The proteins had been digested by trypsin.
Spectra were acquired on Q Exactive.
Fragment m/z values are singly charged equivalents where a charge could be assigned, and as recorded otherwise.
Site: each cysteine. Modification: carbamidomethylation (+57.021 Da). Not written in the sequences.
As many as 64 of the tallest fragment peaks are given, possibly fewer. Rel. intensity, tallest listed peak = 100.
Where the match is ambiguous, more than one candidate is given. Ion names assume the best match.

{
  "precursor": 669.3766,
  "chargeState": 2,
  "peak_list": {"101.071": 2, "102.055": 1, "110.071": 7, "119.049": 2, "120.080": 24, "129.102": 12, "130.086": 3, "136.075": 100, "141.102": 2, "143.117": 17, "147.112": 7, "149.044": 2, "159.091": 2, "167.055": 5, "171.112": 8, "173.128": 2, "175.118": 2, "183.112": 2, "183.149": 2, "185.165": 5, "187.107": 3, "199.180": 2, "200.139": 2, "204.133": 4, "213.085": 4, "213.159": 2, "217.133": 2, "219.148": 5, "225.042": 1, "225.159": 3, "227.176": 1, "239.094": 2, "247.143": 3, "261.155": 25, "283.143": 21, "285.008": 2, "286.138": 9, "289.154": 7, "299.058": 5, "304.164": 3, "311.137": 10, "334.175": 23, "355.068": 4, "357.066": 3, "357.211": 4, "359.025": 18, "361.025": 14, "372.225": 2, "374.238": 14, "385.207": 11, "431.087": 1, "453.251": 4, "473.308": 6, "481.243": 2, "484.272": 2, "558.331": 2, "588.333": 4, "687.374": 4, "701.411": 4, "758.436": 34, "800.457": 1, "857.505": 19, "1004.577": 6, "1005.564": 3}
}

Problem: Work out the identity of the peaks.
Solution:
m/z 147.112: y1 +K
m/z 204.133: y2 +G
m/z 261.155: y3 +G
m/z 374.238: y4 +I
m/z 473.308: y5 +V
m/z 588.333: y6 +D
m/z 701.411: y7 +L
m/z 758.436: y8 +G
m/z 857.505: y9 +V
m/z 1004.577: y10 +F
m/z 171.112: b2 +GL
m/z 334.175: b3 +Y
m/z 481.243: b4 +F
m/z 129.102: y1-H2O
m/z 130.086: y1-NH3
m/z 187.107: y2-NH3
m/z 357.211: y4-NH3
m/z 143.117: a2
m/z 453.251: a4
m/z 185.165: int. VI-CO
m/z 213.159: int. VI
m/z 219.148: int. FV-CO
m/z 247.143: int. FV
m/z 283.143: int. YF-CO
m/z 286.138: int. GLD
m/z 304.164: int. FVG
m/z 311.137: int. YF
m/z 385.207: int. VGLD
m/z 120.080: imm(F)
m/z 136.075: imm(Y)

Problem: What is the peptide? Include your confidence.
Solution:
- GLYFVGLDVIGGK [99%]